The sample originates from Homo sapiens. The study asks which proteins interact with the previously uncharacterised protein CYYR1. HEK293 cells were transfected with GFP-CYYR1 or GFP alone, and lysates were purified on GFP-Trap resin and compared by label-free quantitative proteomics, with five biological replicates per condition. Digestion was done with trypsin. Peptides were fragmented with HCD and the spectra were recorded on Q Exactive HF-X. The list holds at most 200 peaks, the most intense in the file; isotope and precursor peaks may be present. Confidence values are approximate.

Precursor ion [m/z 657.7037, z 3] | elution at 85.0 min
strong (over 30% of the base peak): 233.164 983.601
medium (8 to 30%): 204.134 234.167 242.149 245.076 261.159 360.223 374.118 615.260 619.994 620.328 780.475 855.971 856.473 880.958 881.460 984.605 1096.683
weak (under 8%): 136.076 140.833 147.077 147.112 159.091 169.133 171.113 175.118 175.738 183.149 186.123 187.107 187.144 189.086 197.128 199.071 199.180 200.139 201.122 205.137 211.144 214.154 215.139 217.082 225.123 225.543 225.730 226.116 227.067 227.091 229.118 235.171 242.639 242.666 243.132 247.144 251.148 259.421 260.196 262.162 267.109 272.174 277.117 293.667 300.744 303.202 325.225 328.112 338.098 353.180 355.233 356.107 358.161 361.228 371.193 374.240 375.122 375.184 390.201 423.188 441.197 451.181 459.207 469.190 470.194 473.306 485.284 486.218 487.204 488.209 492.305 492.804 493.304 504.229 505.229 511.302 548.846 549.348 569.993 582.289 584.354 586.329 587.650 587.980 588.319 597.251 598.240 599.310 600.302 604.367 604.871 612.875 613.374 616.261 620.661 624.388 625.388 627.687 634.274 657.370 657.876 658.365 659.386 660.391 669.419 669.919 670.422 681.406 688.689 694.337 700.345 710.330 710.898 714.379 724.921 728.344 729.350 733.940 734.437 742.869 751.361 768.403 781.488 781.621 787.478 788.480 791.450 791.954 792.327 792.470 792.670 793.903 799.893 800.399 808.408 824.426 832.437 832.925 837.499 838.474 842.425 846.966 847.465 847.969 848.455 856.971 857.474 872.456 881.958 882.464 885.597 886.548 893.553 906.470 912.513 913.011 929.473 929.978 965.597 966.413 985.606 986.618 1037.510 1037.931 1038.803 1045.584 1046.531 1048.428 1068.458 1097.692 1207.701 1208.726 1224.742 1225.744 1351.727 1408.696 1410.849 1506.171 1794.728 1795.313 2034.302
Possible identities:
  FIEDELQIPVKWIGVGK (99%)
Modified residues: none; Precursor mass error: +0.8 ppm; Matched intensity: 67%; Bonds covered: 16 of 16; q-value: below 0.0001; Protein match: Adenylosuccinate synthetase isozyme 2 (ADSS2, P30520); Protein positions: 431-447; Observed mass: 1970.089 Da; Order not fixed by the main ion series: none
Explained peaks: y1+ (147.11), immonium W (159.09), internal-PV-CO (169.13), internal-IG (171.11), internal-IP-CO (183.15), y2-H2O+ (186.12), y2-NH3+ (187.11), internal-PV (197.13), y2+ (204.13), y2+ iso1 (205.14), internal-IP (211.14), internal-LQ-CO (214.15), internal-IE-CO (215.14), internal-ED-CO (217.08), internal-IE-H2O (225.12), internal-ED-H2O (227.07), a2+ (233.16), a2+ iso1 (234.17), a2+ iso2 (235.17), internal-LQ (242.15), internal-IE (243.13), internal-ED (245.08), b2+ (261.16), b2+ iso1 (262.16), y3+ (303.20), internal-PVK (325.23), internal-ELQ-H2O (353.18), internal-LQI (355.23), internal-EDE-H2O (356.11), internal-IED (358.16), y4+ (360.22), y4+ iso1 (361.23), internal-ELQ (371.19), internal-EDE (374.12), internal-EDE iso1 (375.12), b3+ (390.20), y5+ (473.31), internal-KWIG (485.28), internal-DELQ (486.22), internal-IEDE (487.20), internal-IEDE iso1 (488.21), y9++ (492.31), y9++ iso1 (492.80), y9++ iso2 (493.30), internal-PVKW (511.30), y10++ (548.85), y10++ iso1 (549.35), y11-NH3++ (604.37), y11-NH3++ iso1 (604.87), y11++ (612.88), y11++ iso1 (613.37), internal-PVKWI (624.39), internal-PVKWI iso1 (625.39), b5+ (634.27), y6+ (659.39), y6+ iso1 (660.39), y12++ (669.42), y12++ iso1 (669.92), y12++ iso2 (670.42), internal-PVKWIG (681.41), y13++ (733.94), y13++ iso1 (734.44), y7+ (787.48), y7+ iso1 (788.48), y14++ (791.45), y14++ iso1 (791.95), y15-H2O++ (846.97), y15-H2O++ iso1 (847.47), y15-H2O++ iso2 (847.97), y15++ (855.97), y15++ iso1 (856.47), y15++ iso2 (856.97), y15++ iso3 (857.47), y8+ (886.55), y16++ (912.51), y16++ iso1 (913.01), y9+ (983.60), y9+ iso1 (984.61), y9+ iso2 (985.61), y9+ iso3 (986.62), y10+ (1096.68), y10+ iso1 (1097.69), y11+ (1224.74), y11+ iso1 (1225.74)